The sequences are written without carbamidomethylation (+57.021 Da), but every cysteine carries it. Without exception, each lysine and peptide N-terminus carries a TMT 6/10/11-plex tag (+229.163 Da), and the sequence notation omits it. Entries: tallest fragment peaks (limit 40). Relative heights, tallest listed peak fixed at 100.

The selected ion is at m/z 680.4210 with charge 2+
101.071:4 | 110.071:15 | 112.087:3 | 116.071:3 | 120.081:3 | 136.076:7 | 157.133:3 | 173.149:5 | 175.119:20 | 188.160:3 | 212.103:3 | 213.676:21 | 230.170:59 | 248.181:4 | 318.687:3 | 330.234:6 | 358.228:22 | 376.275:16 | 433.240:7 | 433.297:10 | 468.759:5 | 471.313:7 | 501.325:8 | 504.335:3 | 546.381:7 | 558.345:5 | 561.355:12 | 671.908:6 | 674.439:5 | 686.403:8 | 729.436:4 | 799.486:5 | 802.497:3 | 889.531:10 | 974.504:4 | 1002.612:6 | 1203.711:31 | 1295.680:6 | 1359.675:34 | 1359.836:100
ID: QLSQLGQK - 99%
Mods: only the fixed ones; Formula: C54[13C]8H108N14[15N]2O17; Precursor mass error: -1.0 ppm; Share of listed intensity explained: 57%; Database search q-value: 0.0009; Protein match: Sec1 family domain-containing protein 1 (SCFD1, Q8WVM8); Location: 635-642; Order not fixed by the main ion series: none
Peak annotations:
101.07,Imm-Q
230.17,intact tag
330.23,a1
358.23,b1
376.28,y1
471.31,b2
504.34,y2
558.35,b3
561.36,y3
671.91,parent-NH3++
674.44,y4
686.40,b4
799.49,b5
802.50,y5
889.53,y6
1002.61,y7
1359.84,parent

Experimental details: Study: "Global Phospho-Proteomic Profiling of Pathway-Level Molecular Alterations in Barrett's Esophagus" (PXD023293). The sample analysed here came from Homo sapiens. Sample details: material: esophageal biopsy; multiplexed: Barrett's esophagus, paired adjacent normal and non-Barrett's control biopsies. enzyme=trypsin. Spectra were acquired on Q Exactive HF-X. Note that fragments of known charge are reported as if singly charged.